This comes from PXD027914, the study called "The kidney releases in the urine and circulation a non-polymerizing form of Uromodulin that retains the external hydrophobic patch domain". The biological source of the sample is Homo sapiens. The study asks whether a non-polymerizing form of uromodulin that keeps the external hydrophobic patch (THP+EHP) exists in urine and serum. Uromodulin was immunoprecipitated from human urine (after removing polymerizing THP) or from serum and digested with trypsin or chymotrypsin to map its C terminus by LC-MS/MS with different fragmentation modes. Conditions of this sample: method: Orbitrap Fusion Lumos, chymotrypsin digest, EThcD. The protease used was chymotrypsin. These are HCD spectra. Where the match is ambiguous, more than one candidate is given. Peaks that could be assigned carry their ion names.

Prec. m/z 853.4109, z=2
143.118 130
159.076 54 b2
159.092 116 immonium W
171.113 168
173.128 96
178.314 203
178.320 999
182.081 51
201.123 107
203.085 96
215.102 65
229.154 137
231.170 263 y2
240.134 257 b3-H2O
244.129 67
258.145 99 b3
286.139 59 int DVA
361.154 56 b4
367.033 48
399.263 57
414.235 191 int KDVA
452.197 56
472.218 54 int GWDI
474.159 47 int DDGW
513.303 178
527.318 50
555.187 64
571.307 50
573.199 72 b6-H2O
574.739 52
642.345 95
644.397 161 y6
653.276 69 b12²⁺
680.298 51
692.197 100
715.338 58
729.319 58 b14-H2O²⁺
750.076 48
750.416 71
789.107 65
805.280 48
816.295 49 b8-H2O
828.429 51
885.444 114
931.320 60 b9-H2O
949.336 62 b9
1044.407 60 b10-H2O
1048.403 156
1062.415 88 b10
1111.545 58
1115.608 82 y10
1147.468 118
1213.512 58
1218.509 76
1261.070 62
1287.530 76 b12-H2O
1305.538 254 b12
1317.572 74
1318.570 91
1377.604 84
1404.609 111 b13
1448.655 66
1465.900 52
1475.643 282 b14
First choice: GTVCDDGWDIKDVAVL (likely) or TVC[Carbamidomethyl]DDGWDIKDVAVL (long shot)
Precursor neutral mass: 1704.807 Da